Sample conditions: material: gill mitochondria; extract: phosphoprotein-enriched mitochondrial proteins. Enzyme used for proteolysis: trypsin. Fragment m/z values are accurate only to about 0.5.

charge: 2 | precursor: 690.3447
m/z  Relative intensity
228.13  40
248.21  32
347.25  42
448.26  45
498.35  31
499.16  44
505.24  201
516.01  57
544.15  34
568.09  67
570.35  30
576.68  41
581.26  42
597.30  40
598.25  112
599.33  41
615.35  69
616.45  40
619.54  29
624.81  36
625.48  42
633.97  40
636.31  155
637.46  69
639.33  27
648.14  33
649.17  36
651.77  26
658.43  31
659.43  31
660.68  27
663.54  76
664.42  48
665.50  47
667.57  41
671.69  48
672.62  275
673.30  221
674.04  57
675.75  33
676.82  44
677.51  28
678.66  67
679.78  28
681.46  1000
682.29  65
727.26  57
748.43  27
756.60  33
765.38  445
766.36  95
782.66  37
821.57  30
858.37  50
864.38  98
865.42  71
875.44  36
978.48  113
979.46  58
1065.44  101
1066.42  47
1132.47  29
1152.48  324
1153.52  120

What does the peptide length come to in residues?
The peptide is 13 residues long.

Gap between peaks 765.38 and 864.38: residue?
With a residue mass of 99.07, valine (V) matches the gap of 99.00.

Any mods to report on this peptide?
No, none.

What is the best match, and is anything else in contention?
{"LNSSNVEMGTVTK": "near certain, 99%"}

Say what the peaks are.
b(2) 228.13, y(2) 248.21, y(3) 347.25, y(4) 448.26, b(5)-NH3 499.16, y(5) 505.24, y(11)^2 576.68, b(6)-H2O 597.30, b(6)-NH3 598.25, b(6)-NH3 isotope 599.33, b(6) 615.35, y(6) 636.31, y(6) isotope 637.46, precursor-H2O^2 681.46, b(7)-NH3 727.26, y(7) 765.38, y(7) isotope 766.36, b(8)-NH3 858.37, y(8) 864.38, b(8) 875.44, y(9) 978.48, y(9) isotope 979.46, y(10) 1065.44, y(10) isotope 1066.42, b(11) 1132.47, y(11) 1152.48, y(11) isotope 1153.52

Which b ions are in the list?
b2, b6, b8 and b11.

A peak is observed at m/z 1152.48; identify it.
The annotation at m/z 1152.48 is y(11), which stands for the last 11 residues (SSNVEMGTVTK), charge 1+.

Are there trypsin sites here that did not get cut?
Zero missed sites.

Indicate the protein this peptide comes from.
Proteasome subunit alpha type (A0A8W8LRN8), residues 210 to 222 (not unique: other genes encoding it, 1).